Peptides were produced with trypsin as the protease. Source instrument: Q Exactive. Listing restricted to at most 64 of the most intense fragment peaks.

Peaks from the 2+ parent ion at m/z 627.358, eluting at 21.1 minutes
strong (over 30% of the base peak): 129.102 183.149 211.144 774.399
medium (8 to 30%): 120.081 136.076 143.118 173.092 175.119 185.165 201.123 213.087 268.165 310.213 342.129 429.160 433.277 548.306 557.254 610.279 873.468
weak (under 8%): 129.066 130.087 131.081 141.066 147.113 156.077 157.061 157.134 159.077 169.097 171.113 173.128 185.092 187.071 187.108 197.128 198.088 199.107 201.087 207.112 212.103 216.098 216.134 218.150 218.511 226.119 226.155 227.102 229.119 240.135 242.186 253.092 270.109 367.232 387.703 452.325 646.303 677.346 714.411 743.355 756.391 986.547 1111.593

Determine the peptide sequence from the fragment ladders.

The precursor ion at m/z 627.358 carries charge 2+, so its neutral mass is 1252.701 Da.

y series, reading in from the C-terminus, initial value water plus a proton (19.018):
y1 147.113: +128.095 = K
y2 218.150: +71.037 = A
y4 433.277: +215.127 = a gap consistent with K + S
y5 548.306: +115.029 = D
y6 677.346: +129.040 = E
y7 774.399: +97.053 = P
y8 873.468: +99.069 = V
y9 986.547: +113.079 = L/I
MH+ - last y ion: 267.16 = a gap of unknown composition

The b series is read from the N-terminus and starts from a proton (1.007):
b2 171.113: +170.106 = a gap consistent with A + V, or G + L/I
b3 268.165: +97.052 = P

So far the sequence reads [170.106 Da]PLVPED[215.127 Da]AK, with masses in place of the unread parts. Leu and Ile weigh the same, so both are written L.

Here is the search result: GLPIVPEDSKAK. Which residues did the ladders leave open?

170.106 = GL (calculated 170.106)
215.127 = SK (calculated 215.127)
Peptide mass: 1252.703 Da (calculated).

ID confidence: confident
Peaks accounted for:
774.399: y7
129.102: y1-H2O
873.468: y8
557.254: internal-PEDSK
310.213: internal-PIV
143.118: a2
268.165: b3
433.277: y4
342.129: internal-PED
429.160: internal-PEDS
201.123: y2-NH3
548.306: y5
387.703: y7++
171.113: b2
147.113: y1
756.391: y7-H2O
130.087: y1-NH3
218.150: y2
677.346: y6
986.547: y9